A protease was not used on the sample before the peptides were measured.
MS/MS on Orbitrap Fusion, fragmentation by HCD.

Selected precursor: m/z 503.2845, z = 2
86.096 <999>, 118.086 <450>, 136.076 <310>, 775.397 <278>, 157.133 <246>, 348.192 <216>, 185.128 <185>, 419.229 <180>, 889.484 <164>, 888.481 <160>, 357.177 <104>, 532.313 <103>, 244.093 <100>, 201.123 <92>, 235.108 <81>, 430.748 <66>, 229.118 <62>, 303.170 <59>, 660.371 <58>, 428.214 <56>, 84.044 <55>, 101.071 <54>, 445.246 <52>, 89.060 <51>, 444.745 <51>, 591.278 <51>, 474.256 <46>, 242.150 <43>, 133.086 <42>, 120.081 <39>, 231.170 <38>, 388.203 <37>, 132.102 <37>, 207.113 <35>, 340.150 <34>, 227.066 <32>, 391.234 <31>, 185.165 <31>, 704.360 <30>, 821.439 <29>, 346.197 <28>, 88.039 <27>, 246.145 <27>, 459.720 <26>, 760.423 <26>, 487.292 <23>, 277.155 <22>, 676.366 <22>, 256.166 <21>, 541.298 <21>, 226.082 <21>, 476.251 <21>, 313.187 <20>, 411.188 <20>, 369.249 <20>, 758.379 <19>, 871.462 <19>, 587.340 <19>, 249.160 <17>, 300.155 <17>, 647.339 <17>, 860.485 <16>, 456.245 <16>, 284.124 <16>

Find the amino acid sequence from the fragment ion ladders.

At charge 2+, a precursor m/z of 503.2845 gives a neutral mass of 1004.554 Da.

From the C-terminus, the y series, with water plus one proton (19.018) as its origin:
y1 118.086: +99.068 = V
y2 231.170: +113.084 = L/I
y3 346.197: +115.027 = D
y4 474.256: +128.059 = Q
y5 587.340: +113.084 = L/I
y7 821.439: +234.099 = a gap that fits A + Y, or F + S, or H + P (order open)
Taking the last y ion from MH+ leaves 184.12 = a gap that fits A + L/I (order open)

In the b series, reading runs from the N-terminus and begins at a proton (1.007):
b2 185.128: +184.121 = a gap that fits A + L/I (order open)
b3 348.192: +163.064 = Y
b4 419.229: +71.037 = A
b5 532.313: +113.084 = L/I
b6 660.371: +128.058 = Q
b7 775.397: +115.026 = D
b8 888.481: +113.084 = L/I
Gap from the last b ion to MH+ - H2O: 99.07 = V

Reading, N- to C-terminus: <gap 184.121>YALQDLV (unresolved stretches are given as masses). Leu and Ile weigh the same, so both are written L.

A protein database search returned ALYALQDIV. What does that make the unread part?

AL weighs 184.121, for the gap of 184.121.
Total: 1004.554 Da calculated, 1004.554 Da from the precursor.

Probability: 0.99
Ions assigned: Imm-Q-NH3 at 84.044, Imm-L/I at 86.096, Imm-D at 88.039, Imm-Q at 101.071, y1 at 118.086, Imm-Y at 136.076, a2 at 157.133, b2 at 185.128, int(DI-CO) at 201.123, int(YA-CO) at 207.113, int(DI) at 229.118, y2 at 231.170, int(YA) at 235.108, int(LQ) at 242.150, int(QD) at 244.093, int(LY-CO) at 249.160, int(LY) at 277.155, int(ALQ) at 313.187, y3 at 346.197, b3 at 348.192, int(LQD) at 357.177, a4 at 391.234, b4 at 419.229, int(ALQD) at 428.214, y4-H2O at 456.245, y4 at 474.256, int(YALQ) at 476.251, b5 at 532.313, y5 at 587.340, b6 at 660.371, b7-NH3 at 758.379, b7 at 775.397, y7 at 821.439, a8 at 860.485, b8-NH3 at 871.462, b8 at 888.481, b8 isotope at 889.484